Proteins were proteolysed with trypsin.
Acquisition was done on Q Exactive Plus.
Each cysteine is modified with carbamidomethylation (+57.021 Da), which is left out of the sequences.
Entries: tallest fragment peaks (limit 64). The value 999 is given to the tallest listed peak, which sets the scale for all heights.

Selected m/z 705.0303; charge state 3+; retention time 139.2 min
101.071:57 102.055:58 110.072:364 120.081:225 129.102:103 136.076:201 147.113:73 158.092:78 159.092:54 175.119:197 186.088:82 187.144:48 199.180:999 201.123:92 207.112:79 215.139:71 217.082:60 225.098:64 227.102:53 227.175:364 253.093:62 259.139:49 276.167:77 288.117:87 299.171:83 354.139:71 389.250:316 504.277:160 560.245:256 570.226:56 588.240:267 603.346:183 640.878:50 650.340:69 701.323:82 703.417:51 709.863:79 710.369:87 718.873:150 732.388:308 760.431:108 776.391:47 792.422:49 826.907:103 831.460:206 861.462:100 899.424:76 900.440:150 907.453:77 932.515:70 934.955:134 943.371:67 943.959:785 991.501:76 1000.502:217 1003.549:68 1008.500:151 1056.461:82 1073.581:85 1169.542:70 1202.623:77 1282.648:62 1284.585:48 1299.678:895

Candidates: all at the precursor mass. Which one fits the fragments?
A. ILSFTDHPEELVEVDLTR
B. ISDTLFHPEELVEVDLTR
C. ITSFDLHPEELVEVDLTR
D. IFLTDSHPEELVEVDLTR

A, sequence ILSFTDHPEELVEVDLTR.

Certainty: firm
Marked peaks:
a2	199.180
y11	1299.678
y16²⁺	943.959
b2	227.175
H immonium	110.072
y3	389.250
y6	732.388
F immonium	120.081
y17²⁺	1000.502
y7	831.460
y1	175.119
y5	603.346
y4	504.277
y12²⁺	718.873
y15²⁺	900.440
y16-H2O²⁺	934.955
y14²⁺	826.907
internal LS	201.123
y12-H2O²⁺+i	710.369
y9	1073.581
y12-H2O²⁺	709.863
y1-NH3	158.092
y2	276.167
y10	1202.623
y17-H2O²⁺	991.501
internal TDH	354.139
internal LT	215.139
b10	1169.542
y11²⁺	650.340
internal DH-CO	225.098
internal DH	253.093
internal TD	217.082
E immonium	102.055
internal PE	227.102
y2-NH3	259.139
internal LT-CO	187.144
y13²⁺	776.391